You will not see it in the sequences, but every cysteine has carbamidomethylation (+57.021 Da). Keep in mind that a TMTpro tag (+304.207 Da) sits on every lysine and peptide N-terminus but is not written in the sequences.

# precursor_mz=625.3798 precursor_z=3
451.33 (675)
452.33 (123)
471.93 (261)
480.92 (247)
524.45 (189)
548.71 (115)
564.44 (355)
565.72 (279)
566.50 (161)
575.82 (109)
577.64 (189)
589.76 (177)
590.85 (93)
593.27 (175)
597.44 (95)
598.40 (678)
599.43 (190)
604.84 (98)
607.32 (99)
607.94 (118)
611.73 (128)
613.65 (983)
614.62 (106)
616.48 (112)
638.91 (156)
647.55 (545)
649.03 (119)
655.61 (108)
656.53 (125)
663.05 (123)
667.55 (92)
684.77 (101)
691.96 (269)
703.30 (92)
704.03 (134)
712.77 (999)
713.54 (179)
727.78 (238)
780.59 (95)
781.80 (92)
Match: SLLQTLSTQFK
Match probability: 0.50
Precursor neutral mass: 1873.118 Da
Ion assignments: 451.33 y(1), 452.33 y(1) M+1, 480.92 b(6)++, 524.45 b(7)++, 598.40 y(2), 599.43 y(2) M+1, 638.91 b(9)++, 712.77 b(10)++

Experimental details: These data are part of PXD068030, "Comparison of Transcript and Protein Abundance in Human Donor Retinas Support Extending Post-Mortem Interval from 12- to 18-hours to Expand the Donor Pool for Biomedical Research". The sample was sourced from Homo sapiens. The sample: material: retina (macular punch inferior to fovea); mixed in multiplex: post-mortem interval 12 h and 18 h, 7 donors; fraction: high pH fraction 40% acetonitrile. The proteins underwent trypsin digestion. Instrument used: Orbitrap Eclipse. Fragmentation used: CID. Fragment m/z values are accurate only to about 0.5.